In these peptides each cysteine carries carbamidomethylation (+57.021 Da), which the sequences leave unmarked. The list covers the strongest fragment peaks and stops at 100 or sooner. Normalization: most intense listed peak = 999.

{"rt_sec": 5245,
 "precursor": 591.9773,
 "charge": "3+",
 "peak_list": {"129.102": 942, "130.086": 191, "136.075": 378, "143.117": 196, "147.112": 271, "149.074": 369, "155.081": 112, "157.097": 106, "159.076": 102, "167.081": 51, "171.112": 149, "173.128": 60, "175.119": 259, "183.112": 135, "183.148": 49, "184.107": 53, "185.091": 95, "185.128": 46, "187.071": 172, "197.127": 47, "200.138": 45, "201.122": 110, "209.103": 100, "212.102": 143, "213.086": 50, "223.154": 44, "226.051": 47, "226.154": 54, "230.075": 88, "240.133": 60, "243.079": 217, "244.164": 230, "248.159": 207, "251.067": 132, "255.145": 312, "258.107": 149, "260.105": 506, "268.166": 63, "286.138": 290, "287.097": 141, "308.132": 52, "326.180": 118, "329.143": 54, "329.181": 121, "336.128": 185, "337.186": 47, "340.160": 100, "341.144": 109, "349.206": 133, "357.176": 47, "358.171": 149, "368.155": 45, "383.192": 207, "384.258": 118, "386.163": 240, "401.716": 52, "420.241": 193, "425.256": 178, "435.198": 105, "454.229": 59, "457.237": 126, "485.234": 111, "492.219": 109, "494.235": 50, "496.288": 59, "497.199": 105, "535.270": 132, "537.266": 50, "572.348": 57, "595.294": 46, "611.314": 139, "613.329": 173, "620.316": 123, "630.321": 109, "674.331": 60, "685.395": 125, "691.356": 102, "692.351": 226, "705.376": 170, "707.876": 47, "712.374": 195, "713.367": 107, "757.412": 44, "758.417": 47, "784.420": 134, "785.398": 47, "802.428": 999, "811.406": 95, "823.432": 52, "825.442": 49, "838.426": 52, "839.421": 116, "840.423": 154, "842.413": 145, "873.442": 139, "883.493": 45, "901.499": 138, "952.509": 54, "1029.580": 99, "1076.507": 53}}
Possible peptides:
1) MQVGGDGVKVPGIDATTK with an M+1 precursor, 0.90
Elemental formula: C75H129N21O26S
Share of listed intensity explained: 41%
Cleavages seen: 11 of 17
Protein match: Neuroblast differentiation-associated protein AHNAK (AHNAK, Q09666)
Position in protein: 5338-5355
Taxon: Homo sapiens
Measured neutral mass: 1772.910 Da (M+1 peak)
Order taken from the database: M1-Q2, G4-V8, G12-I13
Peak assignments:
mz,ion
129.10,y1-H2O
130.09,y1-NH3
147.11,y1
230.08,internal GGD
243.08,b2-NH3
248.16,y2
260.11,b2
268.17,internal PGI
286.14,internal GID
287.10,internal GGDG
329.14,internal VGGD
349.21,y3
357.18,internal GIDA
383.19,internal PGID
384.26,internal GVKV
401.72,y8^2
420.24,y4
454.23,internal PGIDA
535.27,y5
611.31,b13-NH3^2
705.38,y7
707.88,y15^2
757.41,y16^2
784.42,y8-H2O
785.40,y8-NH3
802.43,y8
883.49,y9-H2O
901.50,y9
1029.58,y10

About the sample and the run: Sampled organism(s): Homo sapiens. Sample details: material: colon mucosa biopsy; clinical group: rheumatoid arthritis, gastrointestinal healthy; method: label-free LC-MS/MS, Q Exactive Plus, positive DDA. Enzyme used for proteolysis: trypsin. Fragmentation | HCD.